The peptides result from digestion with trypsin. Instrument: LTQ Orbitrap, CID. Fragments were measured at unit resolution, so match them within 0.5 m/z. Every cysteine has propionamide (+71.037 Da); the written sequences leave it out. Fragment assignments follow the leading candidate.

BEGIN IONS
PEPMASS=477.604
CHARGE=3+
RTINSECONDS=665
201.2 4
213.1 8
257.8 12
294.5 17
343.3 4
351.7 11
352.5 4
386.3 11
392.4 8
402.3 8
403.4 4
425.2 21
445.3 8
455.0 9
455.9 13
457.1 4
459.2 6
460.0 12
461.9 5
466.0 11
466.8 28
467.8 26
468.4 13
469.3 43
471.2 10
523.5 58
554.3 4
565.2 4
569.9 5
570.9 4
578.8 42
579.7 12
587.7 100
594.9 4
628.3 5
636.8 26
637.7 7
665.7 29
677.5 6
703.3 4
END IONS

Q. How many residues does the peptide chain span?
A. Residue count: 13.

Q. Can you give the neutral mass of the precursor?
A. That works out to 1429.790 Da: (m/z − 1.00728) × 3.

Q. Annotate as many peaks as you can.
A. y3 at 402.3, y5 2+ at 294.5, y6 2+ at 351.7, y8 2+ at 466.8, y9 2+ at 523.5, y10 2+ at 587.7, y11 2+ at 636.8, y11 3+ at 425.2, y12 2+ at 665.7, b4 at 386.3

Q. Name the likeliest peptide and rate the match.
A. TGVQITEDGKKVR (confidence 99%)

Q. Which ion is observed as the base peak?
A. The ion y10 2+ gives the peak at m/z 587.7; it corresponds to the last 10 residues (QITEDGKKVR), charge 2+.

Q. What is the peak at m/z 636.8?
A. Peak m/z 636.8 -> y11 2+: the last 11 residues (VQITEDGKKVR), charge 2+.

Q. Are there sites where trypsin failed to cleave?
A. Yes; the enzyme missed 2, after K10 and K11.